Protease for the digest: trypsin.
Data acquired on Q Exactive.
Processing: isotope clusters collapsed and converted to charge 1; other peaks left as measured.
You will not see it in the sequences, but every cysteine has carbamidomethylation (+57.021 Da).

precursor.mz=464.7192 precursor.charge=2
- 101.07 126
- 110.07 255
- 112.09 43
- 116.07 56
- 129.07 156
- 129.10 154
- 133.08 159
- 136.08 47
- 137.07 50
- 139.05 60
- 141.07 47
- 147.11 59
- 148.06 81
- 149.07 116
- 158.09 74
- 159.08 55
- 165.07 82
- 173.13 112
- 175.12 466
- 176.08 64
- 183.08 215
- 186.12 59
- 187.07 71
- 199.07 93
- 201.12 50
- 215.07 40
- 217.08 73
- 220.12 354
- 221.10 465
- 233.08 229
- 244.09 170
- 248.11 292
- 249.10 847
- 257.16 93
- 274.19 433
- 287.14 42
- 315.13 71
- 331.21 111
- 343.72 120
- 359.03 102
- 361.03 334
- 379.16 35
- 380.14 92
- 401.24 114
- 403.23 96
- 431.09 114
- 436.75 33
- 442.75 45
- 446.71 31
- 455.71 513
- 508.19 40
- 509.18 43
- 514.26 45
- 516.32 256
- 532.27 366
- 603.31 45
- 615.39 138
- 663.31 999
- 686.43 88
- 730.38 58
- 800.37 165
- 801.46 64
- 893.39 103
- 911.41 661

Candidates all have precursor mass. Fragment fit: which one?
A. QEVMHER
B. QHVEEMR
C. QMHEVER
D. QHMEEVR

Final answer: D, QHMEEVR.

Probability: 0.99
Peak labels: 101.07 -> a1; 110.07 -> imm. H; 112.09 -> imm. R-NH3; 158.09 -> y1-NH3; 175.12 -> y1; 248.11 -> b2-H2O; 249.10 -> b2-NH3; 257.16 -> y2-NH3; 274.19 -> y2; 379.16 -> b3-H2O; 380.14 -> b3-NH3; 403.23 -> y3; 455.71 -> prec-H2O²⁺; 508.19 -> b4-H2O; 509.18 -> b4-NH3; 514.26 -> y4-H2O; 532.27 -> y4; 663.31 -> y5; 800.37 -> y6